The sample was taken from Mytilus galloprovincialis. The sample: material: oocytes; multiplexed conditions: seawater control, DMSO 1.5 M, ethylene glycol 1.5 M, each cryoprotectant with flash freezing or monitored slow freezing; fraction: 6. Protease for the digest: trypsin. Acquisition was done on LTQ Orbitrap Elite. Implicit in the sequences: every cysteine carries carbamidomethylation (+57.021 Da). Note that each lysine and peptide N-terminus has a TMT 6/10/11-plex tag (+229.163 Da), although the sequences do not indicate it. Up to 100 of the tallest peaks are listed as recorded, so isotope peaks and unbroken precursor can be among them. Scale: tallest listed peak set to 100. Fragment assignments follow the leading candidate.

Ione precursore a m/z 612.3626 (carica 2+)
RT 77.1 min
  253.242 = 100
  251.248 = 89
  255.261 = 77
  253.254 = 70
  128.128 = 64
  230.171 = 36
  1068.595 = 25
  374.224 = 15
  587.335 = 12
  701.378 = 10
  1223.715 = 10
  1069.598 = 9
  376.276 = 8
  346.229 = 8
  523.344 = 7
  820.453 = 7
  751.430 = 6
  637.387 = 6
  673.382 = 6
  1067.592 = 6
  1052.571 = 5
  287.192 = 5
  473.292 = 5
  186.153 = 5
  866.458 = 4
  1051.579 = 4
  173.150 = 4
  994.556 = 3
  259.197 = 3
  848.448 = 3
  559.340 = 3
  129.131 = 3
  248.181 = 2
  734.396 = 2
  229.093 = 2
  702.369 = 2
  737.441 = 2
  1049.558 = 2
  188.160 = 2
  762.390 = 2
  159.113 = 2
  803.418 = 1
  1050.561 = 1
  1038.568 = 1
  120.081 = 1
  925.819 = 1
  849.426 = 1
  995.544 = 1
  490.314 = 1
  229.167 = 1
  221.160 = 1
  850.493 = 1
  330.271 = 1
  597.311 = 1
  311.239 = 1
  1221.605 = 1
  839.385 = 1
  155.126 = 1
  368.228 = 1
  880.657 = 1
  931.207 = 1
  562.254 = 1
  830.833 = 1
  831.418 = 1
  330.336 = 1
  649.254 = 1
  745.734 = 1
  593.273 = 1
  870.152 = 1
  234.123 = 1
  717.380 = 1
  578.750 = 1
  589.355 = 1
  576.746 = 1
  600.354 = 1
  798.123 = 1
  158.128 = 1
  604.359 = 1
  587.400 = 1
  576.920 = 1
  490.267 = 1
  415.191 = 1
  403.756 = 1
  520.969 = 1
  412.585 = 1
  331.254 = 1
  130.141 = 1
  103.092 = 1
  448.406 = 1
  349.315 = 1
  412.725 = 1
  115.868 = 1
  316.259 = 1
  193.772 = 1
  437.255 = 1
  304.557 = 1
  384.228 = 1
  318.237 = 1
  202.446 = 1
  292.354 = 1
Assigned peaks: F immonium 120.081; reporter 128.128; reporter 129.131; reporter 130.141; tag ion 230.171; a1 259.197; b1 287.192; a2 346.229; b2 374.224; y1 376.276; b3 473.292; y2 523.344; a4 559.340; b4 587.335; y3 637.387; a5 673.382; b5 701.378; y4 751.430; a6 820.453; b6-NH3 831.418; b6 848.448; y5 850.493; parent 1223.715
Ranking:
1. GSVNNFK (0.99)
Modifications: only the fixed ones | Monoisotopic mass: 1222.7076 Da | Error: +2.5 ppm | Share of listed intensity explained: 32% | Bond coverage: 6 of 6 | Measured neutral mass: 1222.711 Da